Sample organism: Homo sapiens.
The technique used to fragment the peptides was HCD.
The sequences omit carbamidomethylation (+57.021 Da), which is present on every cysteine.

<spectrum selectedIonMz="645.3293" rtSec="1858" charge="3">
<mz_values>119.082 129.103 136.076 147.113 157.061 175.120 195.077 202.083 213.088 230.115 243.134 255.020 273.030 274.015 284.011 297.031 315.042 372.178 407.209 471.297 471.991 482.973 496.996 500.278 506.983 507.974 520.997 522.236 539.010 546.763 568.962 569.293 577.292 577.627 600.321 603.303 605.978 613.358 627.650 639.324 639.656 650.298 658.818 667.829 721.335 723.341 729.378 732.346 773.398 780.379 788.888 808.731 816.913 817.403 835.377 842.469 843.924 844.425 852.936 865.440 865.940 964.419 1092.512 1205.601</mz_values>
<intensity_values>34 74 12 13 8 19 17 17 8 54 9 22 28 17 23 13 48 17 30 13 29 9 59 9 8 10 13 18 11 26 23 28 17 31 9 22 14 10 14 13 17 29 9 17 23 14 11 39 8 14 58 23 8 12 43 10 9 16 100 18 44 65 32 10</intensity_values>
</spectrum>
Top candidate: TQKLEEIKENAQDTMR (confidence 0.99)
PTMs: none | Mass error: +4.4 ppm | Taxon: Homo sapiens
Fragment annotation:
- y1, 175.12
- b2-NH3, 213.09
- b2, 230.12
- internal-LE, 243.13
- internal-LEE, 372.18
- y3, 407.21
- b4, 471.30
- internal-KLEE, 500.28
- y4, 522.24
- y9++, 546.76
- y14+++, 568.96
- y14+++ 13C, 569.29
- y10++, 603.30
- parent-H2O+++, 639.32
- parent-NH3+++, 639.66
- y5, 650.30
- y11-H2O++, 658.82
- y11++, 667.83
- y6, 721.34
- y12-H2O++, 723.34
- b6, 729.38
- y12++, 732.35
- y13-NH3++, 780.38
- y13++, 788.89
- y7, 835.38
- b7, 842.47
- y14-H2O++, 843.92
- y14-NH3++, 844.43
- y14++, 852.94
- y8, 964.42
- y9, 1092.51
- y10, 1205.60